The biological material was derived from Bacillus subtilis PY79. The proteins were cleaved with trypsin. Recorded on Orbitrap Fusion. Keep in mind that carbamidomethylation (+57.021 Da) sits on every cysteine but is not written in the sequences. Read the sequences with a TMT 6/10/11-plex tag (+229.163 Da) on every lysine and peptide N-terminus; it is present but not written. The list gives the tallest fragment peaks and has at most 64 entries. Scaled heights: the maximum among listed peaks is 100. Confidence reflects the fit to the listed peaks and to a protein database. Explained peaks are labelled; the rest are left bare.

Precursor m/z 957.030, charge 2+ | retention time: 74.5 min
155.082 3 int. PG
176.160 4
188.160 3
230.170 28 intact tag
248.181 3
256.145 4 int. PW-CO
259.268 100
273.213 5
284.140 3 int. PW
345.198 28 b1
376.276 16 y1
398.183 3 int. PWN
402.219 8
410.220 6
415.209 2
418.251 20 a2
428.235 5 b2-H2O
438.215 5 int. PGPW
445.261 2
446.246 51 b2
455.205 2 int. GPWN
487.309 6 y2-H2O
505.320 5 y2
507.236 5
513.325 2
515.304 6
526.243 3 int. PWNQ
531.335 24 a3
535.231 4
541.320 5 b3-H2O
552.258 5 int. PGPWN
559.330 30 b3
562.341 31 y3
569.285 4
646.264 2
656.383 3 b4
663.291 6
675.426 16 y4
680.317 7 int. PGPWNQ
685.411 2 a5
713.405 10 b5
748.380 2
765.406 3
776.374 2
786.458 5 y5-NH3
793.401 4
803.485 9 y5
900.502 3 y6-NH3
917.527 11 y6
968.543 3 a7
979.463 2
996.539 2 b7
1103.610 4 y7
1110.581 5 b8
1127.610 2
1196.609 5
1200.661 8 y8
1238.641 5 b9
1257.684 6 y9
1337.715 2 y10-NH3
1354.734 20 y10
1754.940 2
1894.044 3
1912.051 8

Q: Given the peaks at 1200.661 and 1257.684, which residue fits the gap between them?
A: The peaks are 57.023 apart, matching glycine (G) with residue mass 57.021.

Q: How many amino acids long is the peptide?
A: Length: 13 residues.

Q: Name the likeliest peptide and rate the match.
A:
1) DTLPGPWNQIGEK (99%)

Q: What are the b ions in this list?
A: b1, b2, b3, b4, b5, b7, b8 and b9.

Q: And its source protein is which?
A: Small ribosomal subunit protein bS1 homolog (ypfD, P38494), residues 257 to 269.

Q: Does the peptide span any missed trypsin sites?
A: The peptide contains none.

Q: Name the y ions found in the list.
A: y1, y2, y3, y4, y5, y6, y7, y8, y9 and y10.